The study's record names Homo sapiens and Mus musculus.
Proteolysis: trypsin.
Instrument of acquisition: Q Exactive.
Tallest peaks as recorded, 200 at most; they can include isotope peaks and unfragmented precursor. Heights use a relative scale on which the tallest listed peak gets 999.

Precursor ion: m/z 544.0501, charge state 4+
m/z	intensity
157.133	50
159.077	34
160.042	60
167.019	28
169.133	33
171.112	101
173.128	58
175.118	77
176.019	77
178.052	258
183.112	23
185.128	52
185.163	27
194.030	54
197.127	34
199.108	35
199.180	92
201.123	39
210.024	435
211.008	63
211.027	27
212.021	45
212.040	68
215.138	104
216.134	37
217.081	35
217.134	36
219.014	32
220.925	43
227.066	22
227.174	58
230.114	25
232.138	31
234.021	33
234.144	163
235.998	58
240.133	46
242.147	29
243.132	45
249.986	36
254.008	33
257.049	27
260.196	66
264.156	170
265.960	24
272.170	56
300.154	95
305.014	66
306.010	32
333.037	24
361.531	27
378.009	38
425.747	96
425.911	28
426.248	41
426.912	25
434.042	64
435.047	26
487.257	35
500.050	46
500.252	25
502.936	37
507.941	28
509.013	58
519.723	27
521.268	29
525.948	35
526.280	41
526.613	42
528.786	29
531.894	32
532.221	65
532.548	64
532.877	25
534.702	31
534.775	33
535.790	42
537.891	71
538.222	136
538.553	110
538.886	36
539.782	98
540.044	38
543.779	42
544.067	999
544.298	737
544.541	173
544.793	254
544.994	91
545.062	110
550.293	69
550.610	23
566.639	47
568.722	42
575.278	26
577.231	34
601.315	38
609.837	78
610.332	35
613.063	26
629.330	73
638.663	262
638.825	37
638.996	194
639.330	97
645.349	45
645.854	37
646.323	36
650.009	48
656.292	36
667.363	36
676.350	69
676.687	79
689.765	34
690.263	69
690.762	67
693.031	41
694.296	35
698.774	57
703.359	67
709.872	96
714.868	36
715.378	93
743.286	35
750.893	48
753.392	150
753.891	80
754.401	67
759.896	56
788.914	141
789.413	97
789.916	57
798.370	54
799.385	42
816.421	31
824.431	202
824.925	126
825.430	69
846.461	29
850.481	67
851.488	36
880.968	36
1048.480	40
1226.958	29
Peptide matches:
1. GLELLAASEAPRDPPGQAKPR	secure
Mods: none
Calculated monoisotopic mass: 2172.1651 Da
Bonds covered: 12 of 20
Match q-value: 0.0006
Taxon: Homo sapiens
Order not shown by the fragments: G1-L2, P11-D13, P14-K19
Fragment annotation:
* 175.118 = y1
* 272.170 = y2
* 850.481 = y8
* 425.747 = y8²⁺
* 609.837 = y11²⁺
* 645.349 = y12²⁺
* 709.872 = y13²⁺
* 753.392 = y14²⁺
* 788.914 = y15²⁺
* 526.280 = y15³⁺
* 824.431 = y16²⁺
* 880.968 = y17²⁺
* 171.112 = b2
* 300.154 = b3
* 601.315 = y11-NH3²⁺
* 750.893 = b15-NH3²⁺
* 539.782 = p-NH3⁴⁺
* 230.114 = internal AAS
* 426.248 = y8²⁺ iso1
* 526.613 = y15³⁺ iso1
* 645.854 = y12²⁺ iso1
* 753.891 = y14²⁺ iso1
* 789.413 = y15²⁺ iso1
* 789.916 = y15²⁺ iso2
* 851.488 = y8 iso1